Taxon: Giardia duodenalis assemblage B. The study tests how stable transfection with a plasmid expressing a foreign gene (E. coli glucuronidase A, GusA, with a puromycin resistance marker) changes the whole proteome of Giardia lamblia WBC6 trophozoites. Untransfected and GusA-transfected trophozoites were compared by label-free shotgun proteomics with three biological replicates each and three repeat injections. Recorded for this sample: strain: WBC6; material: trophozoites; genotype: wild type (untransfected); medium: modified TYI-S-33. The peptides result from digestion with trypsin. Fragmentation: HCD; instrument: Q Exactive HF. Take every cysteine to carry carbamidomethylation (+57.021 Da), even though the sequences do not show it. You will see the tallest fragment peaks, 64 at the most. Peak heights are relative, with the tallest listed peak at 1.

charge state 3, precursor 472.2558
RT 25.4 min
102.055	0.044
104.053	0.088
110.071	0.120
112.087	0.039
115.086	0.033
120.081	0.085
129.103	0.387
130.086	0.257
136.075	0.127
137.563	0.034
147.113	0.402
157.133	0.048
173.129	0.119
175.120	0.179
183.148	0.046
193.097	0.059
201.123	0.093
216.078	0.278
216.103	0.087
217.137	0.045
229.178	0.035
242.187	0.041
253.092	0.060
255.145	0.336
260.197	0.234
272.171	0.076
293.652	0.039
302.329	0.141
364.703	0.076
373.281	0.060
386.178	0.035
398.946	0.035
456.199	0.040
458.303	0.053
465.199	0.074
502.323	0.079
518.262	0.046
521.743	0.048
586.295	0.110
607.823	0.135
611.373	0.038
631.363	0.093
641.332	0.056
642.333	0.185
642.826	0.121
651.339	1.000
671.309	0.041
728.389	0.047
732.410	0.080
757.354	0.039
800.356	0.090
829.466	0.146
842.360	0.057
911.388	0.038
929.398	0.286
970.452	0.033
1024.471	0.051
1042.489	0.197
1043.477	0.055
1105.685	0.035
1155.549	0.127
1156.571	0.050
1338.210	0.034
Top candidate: ISNRDPTEEILK
Confidence: 0.99
Mods: none
Elemental formula: C60H103N17O22
Precursor error: -0.6 ppm
Bonds covered: 9 of 11
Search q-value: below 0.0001
Protein: Caltractin (QR46_4256, A0A132NP23)
Residues the ladder does not order: N3-D5
Marked peaks: 651.339 (y11^2); 147.113 (y1); 129.103 (y1-H2O); 130.086 (y1-NH3); 260.197 (y2); 1042.489 (b9); 642.333 (y11-H2O^2); 829.466 (y7); 607.823 (y10^2); 1155.549 (b10); 642.826 (y11-NH3^2); 173.129 (a2); 586.295 (b5); 201.123 (b2); 631.363 (y5); 732.410 (y6); 502.323 (y4); 373.281 (y3); 1024.471 (b9-H2O); 521.743 (b9^2); 102.055 (immonium E); 242.187 (y2-H2O); 293.652 (b5^2); 112.087 (immonium R-NH3); 386.178 (internal-NRD)